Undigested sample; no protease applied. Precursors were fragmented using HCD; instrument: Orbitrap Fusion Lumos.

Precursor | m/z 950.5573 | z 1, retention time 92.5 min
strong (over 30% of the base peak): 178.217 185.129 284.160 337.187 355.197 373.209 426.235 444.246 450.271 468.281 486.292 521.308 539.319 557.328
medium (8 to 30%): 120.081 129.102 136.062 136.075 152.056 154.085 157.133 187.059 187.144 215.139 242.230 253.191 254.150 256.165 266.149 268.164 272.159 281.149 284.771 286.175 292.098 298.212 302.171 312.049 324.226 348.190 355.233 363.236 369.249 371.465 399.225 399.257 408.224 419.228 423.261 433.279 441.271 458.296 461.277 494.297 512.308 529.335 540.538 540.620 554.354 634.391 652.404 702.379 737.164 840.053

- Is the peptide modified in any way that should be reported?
  No, there is none to report.

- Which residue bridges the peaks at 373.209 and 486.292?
  The interval measures 113.083 and matches leucine or isoleucine (L/I), residue mass 113.084.

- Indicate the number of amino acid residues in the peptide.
  Length: 9 residues.

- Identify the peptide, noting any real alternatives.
  1. ALSTLALYV (confidence 99%)

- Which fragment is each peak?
  immonium Y = 136.075, a2 = 157.133, b2 = 185.129, int TLA-H2O = 268.164, b3 = 272.159, y2 = 281.149, int LST-H2O = 284.160, int TLA = 286.175, int LAL = 298.212, int LST = 302.171, int ALY = 348.190, b4-H2O = 355.197, b4 = 373.209, int TLAL = 399.257, a5 = 458.296, int LALY = 461.277, b5-H2O = 468.281, b5 = 486.292, a6 = 529.335, b6-H2O = 539.319, b6 = 557.328, b7-H2O = 652.404